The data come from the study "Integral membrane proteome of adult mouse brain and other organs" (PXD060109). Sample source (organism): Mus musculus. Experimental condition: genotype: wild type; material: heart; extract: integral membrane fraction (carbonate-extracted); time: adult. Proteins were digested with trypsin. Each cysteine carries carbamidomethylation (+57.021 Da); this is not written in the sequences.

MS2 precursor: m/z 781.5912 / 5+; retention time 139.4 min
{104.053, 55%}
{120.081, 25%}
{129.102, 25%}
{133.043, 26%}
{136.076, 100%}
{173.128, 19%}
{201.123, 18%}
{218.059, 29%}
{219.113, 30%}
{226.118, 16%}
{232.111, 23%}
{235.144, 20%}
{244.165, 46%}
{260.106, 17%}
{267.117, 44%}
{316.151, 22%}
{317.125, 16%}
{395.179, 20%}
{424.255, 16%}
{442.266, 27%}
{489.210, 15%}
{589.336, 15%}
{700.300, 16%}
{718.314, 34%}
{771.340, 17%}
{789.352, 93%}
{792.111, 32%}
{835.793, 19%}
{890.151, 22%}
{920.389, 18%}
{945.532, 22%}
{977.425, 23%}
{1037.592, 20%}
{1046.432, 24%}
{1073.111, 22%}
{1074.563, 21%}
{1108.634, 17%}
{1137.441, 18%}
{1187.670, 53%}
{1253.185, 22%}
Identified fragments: 244.165 y2 | 442.266 y4 | 589.336 y5 | 1074.563 y9 | 945.532 y16(2+) | 1037.592 y18(2+) | 1073.111 y19(2+) | 1108.634 y20(2+) | 1187.670 y22(2+) | 792.111 y22(3+) | 1253.185 y23(2+) | 835.793 y23(3+) | 890.151 y24(3+) | 489.210 b4 | 718.314 b7 | 789.352 b8 | 395.179 b8(2+) | 920.389 b9 | 977.425 b10 | 1137.441 b11 | 700.300 b13(2+) | 129.102 y1-18 | 424.255 y4-18 | 771.340 b8-18 | 218.059 internal-GC | 232.111 internal-CV-28 | 260.106 internal-CV | 104.053 Imm-M | 120.081 Imm-F | 133.043 Imm-C(cam) | 136.076 Imm-Y
Putative peptide: THSYGTAAMGCVYMGTAAALFKIGKLEGWELFPTPK, probable, 90%
Share of listed intensity explained: 81%
Bond coverage: 17 of 35
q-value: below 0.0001
Source protein: NADH dehydrogenase [ubiquinone] 1 alpha subcomplex subunit 11 (Ndufa11, Q9D8B4)
Residues: 105-140
Organism: Mus musculus
Measured neutral mass: 3902.920 Da
Order not shown by the fragments: T1-Y4, G5-A7, G15-T16, A19-L20, F21-E27, G28-L31, P33-T34, P35-K36